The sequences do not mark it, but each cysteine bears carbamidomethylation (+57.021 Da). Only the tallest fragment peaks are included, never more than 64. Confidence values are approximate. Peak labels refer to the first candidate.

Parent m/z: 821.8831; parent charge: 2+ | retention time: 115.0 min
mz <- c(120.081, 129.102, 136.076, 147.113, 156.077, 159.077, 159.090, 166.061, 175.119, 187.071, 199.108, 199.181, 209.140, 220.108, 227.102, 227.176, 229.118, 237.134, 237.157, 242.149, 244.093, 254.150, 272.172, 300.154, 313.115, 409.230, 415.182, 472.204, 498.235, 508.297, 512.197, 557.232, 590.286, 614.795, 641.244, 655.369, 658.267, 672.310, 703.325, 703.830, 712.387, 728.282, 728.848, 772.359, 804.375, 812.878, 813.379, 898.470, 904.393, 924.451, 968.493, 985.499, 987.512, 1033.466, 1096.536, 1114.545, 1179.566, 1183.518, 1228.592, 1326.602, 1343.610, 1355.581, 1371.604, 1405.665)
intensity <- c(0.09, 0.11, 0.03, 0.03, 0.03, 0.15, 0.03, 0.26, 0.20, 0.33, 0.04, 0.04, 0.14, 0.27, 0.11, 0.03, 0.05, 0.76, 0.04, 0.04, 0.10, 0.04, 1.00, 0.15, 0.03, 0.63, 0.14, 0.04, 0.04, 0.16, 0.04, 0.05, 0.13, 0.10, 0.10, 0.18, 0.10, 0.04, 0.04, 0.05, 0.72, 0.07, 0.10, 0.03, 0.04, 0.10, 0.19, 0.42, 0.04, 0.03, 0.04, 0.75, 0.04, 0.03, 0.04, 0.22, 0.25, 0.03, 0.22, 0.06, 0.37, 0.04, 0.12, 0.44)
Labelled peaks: 175.119 = y1; 272.172 = y2; 409.230 = y3; 508.297 = y4; 655.369 = y5; 712.387 = y6; 898.470 = y7; 985.499 = y8; 1114.545 = y9; 1228.592 = y10; 614.795 = y10++; 1343.610 = y11; 672.310 = y11++; 728.848 = y12++; 187.071 = b2; 300.154 = b3; 415.182 = b4; 658.267 = b6; 1371.604 = b12; 1096.536 = y9-H2O; 512.197 = b5-NH3; 641.244 = b6-NH3; 159.077 = a2; 812.878 = precursor-H2O++; 813.379 = precursor-NH3++; 209.140 = internal VH-CO; 229.118 = internal LD; 237.134 = internal VH; 244.093 = internal NE; 472.204 = internal LDNE; 120.081 = immonium F; 159.090 = immonium W
ID: DALDNESWGFVHPR 99%
PTMs: none
Formula: C73H103N21O23
Mass error: -1.2 ppm
Cleavages seen: 12 of 13
Organism: Homo sapiens

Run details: In terms of species, the sample is from Homo sapiens. Conditions of this sample: material: peripheral blood mononuclear cell nuclear extract; treatment: none (nuclear proteome); extract: nuclear extract, FASP digest; method: label-free, SAX fractionation; fraction: SAX pH 4. The method of fragmentation was HCD.